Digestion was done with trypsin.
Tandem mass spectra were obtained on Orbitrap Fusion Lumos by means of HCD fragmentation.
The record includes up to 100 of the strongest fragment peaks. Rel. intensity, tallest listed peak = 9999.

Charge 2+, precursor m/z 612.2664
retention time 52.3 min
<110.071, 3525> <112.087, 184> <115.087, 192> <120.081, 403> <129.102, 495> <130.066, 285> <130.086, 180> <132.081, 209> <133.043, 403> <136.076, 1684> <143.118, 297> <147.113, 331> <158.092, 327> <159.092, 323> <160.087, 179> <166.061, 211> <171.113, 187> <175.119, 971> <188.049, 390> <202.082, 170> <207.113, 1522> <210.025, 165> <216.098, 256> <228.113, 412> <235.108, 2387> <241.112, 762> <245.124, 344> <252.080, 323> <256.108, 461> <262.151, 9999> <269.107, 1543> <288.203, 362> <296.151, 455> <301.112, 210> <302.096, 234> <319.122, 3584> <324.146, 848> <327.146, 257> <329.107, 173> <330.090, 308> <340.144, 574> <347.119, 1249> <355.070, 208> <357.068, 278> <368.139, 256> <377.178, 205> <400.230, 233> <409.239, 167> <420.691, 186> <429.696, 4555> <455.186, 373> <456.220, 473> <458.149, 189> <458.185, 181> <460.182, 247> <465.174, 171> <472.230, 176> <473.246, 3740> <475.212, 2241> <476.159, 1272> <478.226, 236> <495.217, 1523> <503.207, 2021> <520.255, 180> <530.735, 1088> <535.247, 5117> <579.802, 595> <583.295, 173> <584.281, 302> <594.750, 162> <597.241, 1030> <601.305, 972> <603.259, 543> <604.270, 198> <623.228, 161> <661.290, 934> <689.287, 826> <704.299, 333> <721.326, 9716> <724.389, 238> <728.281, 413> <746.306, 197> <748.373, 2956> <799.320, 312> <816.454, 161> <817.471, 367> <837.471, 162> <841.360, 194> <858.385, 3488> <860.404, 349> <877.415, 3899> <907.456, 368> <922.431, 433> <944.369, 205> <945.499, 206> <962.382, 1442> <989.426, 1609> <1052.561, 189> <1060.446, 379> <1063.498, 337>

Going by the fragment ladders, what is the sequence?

The precursor m/z of 612.2664 at charge 2+ translates to a neutral mass of 1222.518 Da.

Take water plus a proton (19.018) as the start and read the y series from the C-terminus:
y1 175.119: +156.101 = R
y? 473.246: +298.127 = an unresolved gap
y? 601.305: +128.059 = Q
y? 748.373: +147.068 = F
y? 877.415: +129.042 = E
y? 1063.498: +186.083 = W
From the last y ion to the whole peptide (MH+): 160.03 = C(+57.02)

b ladder from the N-terminus, baseline proton = 1.007:
b2 347.119: +346.112 = tentatively C(+57.02) + W, order unknown
b3 476.159: +129.040 = E
b4 623.228: +147.069 = F

Combined: C[Carbamidomethyl]WEFQ[298.127 Da]R. These steps give only the mass of each gap.

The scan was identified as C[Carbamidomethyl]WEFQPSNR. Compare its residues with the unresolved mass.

The gap of 298.127 is PSN, calculated 298.128.
Calculated mass 1222.519 Da; observed 1222.518 Da.

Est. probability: 95%
Fragment annotation: 877.415 y7; 473.246 y4; 319.122 a2; 748.373 y6; 476.159 b3; 347.119 b2; 601.305 y5; 175.119 y1; 603.259 precursor-H2O(2+); 456.220 y4-NH3; 120.081 imm(F); 133.043 a1; 1063.498 y8; 158.092 y1-NH3; 159.092 imm(W); 584.281 y5-NH3; 458.149 b3-H2O; 112.087 imm(R-NH3); 583.295 y5-H2O; 329.107 b2-H2O; 623.228 b4